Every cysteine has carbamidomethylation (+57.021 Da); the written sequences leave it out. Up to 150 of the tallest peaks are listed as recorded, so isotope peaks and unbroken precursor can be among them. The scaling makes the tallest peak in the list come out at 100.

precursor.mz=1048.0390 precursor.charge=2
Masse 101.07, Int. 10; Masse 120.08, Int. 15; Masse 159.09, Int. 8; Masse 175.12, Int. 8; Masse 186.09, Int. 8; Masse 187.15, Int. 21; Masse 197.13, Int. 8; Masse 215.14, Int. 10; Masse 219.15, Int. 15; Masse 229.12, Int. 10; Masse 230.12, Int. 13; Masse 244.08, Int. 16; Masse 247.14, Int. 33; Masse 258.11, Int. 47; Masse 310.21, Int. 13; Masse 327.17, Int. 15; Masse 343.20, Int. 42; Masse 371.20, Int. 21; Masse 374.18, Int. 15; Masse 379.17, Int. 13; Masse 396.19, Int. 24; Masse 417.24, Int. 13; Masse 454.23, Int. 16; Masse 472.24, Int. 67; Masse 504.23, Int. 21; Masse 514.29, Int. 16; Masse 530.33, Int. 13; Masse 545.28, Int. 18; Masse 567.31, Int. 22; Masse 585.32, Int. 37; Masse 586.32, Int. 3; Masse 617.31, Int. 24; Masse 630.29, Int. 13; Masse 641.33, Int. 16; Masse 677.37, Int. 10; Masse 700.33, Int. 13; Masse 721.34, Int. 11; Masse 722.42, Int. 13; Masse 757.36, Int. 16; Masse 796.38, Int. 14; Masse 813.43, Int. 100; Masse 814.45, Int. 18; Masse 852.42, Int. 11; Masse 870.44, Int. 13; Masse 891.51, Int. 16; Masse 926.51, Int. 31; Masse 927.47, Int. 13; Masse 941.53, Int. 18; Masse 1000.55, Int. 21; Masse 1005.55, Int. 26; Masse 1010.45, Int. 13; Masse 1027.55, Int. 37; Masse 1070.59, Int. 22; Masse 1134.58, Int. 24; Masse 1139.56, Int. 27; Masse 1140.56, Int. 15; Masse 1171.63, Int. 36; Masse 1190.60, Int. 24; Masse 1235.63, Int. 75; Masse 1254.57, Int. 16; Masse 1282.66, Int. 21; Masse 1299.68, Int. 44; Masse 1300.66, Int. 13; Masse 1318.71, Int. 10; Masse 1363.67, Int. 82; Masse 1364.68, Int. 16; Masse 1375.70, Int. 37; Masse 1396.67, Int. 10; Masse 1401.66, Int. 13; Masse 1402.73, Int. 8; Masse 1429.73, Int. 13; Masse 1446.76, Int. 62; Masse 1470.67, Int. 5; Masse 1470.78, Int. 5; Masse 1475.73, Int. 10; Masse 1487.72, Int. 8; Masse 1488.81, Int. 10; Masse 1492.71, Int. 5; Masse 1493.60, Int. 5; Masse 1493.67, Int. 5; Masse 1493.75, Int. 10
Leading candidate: TLQEIFQTENTIM(+15.99)LLER (confidence 0.99)
Modifications: oxidation on M13
Molecular formula: C91H151N23O31S
Monoisotopic mass: 2094.0667 Da
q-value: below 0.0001
Order not shown by the fragments: T1-L2, T11-I12, L15-E16
Labelled peaks:
101.07 Q immonium
120.08 F immonium
175.12 y1
187.15 a2
197.13 b2-H2O
215.14 b2
343.20 b3
417.24 y3
454.23 b4-H2O
472.24 b4
530.33 y4
567.31 b5-H2O
585.32 b5
586.32 b5+i
677.37 y5
891.51 y7
1005.55 y8
1070.59 y9-CH4SO
1134.58 y9
1171.63 y10-CH4SO
1235.63 y10
1299.68 y11-CH4SO
1363.67 y11
1364.68 y11+i
1446.76 y12-CH4SO
1493.75 y12-NH3

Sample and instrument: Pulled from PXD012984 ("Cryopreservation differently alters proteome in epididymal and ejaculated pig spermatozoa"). Sample origin: Sus scrofa domesticus. The sample: material: spermatozoa. For digestion, trypsin was used. The spectra were recorded on TripleTOF 5600.